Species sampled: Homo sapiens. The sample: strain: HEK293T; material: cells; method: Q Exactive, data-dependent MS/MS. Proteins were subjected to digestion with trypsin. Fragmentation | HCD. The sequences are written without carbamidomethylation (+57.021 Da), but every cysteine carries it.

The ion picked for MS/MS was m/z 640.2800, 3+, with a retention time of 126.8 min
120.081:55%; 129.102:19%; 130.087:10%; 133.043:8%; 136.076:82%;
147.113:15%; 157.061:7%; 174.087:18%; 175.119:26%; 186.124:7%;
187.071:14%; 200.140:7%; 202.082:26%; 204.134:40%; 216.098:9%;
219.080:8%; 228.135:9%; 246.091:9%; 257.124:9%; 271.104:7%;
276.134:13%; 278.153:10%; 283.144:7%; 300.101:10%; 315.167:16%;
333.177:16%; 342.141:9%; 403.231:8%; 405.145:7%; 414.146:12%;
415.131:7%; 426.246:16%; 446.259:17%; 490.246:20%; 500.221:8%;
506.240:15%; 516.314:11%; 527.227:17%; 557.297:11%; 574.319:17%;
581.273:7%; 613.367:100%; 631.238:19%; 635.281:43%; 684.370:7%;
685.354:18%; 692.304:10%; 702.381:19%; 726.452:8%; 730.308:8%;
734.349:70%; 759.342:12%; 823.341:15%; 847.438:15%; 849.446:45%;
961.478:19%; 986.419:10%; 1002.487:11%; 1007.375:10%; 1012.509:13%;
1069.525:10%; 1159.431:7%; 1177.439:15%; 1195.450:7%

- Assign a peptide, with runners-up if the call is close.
  NSSACENSGYFQQLEGK, 0.99

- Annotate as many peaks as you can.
  120.08: imm(F)
129.10: y1-H2O
130.09: y1-NH3
133.04: imm(C(cam))
136.08: imm(Y)
147.11: y1
174.09: a2
186.12: y2-H2O
202.08: b2
204.13: y2
271.10: b3-H2O
315.17: y3-H2O
333.18: y3
342.14: b4-H2O
446.26: y4
557.30: y5-NH3
574.32: y5
684.37: y6-H2O
685.35: y6-NH3
702.38: y6
849.45: y7
1012.51: y8
1069.53: y9